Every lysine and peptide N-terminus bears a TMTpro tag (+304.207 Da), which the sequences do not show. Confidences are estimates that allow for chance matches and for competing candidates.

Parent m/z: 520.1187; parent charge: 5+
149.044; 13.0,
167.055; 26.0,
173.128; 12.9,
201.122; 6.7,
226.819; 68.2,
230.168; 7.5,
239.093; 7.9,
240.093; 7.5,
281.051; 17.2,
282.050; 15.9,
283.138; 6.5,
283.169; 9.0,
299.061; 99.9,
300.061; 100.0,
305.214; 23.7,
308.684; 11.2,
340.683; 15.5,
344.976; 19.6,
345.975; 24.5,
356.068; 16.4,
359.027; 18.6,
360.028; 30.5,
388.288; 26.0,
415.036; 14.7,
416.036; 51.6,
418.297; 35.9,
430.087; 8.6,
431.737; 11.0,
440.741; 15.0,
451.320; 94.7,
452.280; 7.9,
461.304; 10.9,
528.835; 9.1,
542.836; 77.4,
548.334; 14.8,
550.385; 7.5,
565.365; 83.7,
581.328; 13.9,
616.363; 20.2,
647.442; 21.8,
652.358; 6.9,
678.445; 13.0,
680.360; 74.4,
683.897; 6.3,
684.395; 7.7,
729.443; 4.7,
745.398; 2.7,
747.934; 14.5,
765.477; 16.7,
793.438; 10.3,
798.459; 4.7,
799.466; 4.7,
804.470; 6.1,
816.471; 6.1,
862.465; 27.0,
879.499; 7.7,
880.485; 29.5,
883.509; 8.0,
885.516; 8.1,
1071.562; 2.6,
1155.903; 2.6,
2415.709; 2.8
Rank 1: FEAKPANQLLTQPVK (0.99)
Elemental formula: C101[13C]21H201N23[15N]6O31; Explained intensity: 21%; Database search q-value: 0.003; Precursor neutral mass: 2595.557 Da; Order not shown by the fragments: P5-N7, L10-Q12
Peaks accounted for: 451.320 (y1), 542.836 (b4²⁺), 305.214 (intact tag), 647.442 (y3), 747.934 (b8²⁺), 581.328 (b2), 452.280 (b1), 684.395 (b7²⁺ isotope), 550.385 (y2), 652.358 (b3), 683.897 (b7²⁺), 804.470 (b9²⁺)
Probable second peptide in the scan: LM(ox)DLSINK [z=3] - 565.365 (y2), 678.445 (y3), 680.360 (b3), 765.477 (y4), 793.438 (b4)

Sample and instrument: The digesting enzyme was trypsin. These spectra were measured on Orbitrap Fusion Lumos.